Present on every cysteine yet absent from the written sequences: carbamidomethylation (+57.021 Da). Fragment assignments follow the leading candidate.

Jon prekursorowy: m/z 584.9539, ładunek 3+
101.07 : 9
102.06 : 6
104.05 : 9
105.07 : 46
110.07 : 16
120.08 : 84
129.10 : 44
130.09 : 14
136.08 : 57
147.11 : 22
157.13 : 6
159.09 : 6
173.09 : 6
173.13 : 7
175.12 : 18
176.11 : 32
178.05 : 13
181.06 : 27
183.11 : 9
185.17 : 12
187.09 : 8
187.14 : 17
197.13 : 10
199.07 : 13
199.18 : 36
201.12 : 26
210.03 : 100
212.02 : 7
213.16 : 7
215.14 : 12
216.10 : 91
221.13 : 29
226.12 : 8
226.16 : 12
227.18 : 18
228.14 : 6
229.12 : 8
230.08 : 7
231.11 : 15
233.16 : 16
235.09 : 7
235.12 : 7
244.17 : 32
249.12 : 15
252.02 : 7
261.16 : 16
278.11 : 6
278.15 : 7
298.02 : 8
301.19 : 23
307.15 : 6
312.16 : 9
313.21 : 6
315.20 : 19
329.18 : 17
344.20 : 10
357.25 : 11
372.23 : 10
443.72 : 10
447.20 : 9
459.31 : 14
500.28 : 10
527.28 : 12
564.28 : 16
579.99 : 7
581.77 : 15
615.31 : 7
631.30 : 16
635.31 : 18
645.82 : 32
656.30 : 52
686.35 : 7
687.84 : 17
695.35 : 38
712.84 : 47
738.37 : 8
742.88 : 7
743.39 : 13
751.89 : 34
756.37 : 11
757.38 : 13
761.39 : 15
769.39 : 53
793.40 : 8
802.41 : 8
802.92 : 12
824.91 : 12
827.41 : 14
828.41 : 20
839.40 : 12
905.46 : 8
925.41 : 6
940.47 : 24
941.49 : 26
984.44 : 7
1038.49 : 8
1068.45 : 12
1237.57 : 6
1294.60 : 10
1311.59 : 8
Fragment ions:
147.11 → y(1)
244.17 → y(2)
301.19 → y(3)
372.23 → y(4)
500.28 → y(5)
615.31 → y(6)
443.72 → y(8)++
1311.59 → y(11)
656.30 → y(11)++
712.84 → y(12)++
769.39 → y(13)++
216.10 → b(2)
329.18 → b(3)
129.10 → y(1)-H2O
130.09 → y(1)-NH3
226.16 → y(2)-H2O
984.44 → y(9)-NH3
824.91 → y(14)-NH3++
199.07 → b(2)-NH3
312.16 → b(3)-NH3
226.12 → internal AGP
101.07 → Q immonium
120.08 → F immonium
136.08 → Y immonium
ID: SQLIFYDRDDQAGPK
P(correct): 0.99
Chemical formula: C77H117N21O26; Precursor error: -4.6 ppm; Share of listed intensity explained: 36%; Bonds covered: 10 of 14; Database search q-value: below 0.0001; Source protein: CYTH domain-containing protein (DPMN_018344, A0A9D4ND13); Location: 56-70; Neutral mass: 1751.840 Da; Order not fixed by the main ion series: S1-Q2, F5-D7, R8-D9

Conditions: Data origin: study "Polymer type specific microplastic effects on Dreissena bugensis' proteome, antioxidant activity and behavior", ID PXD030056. The sample comes from Dreissena rostriformis bugensis. The sample: material: digestive gland. Proteins were subjected to digestion with trypsin. The mass spectrometer used for acquisition was Q Exactive HF-X.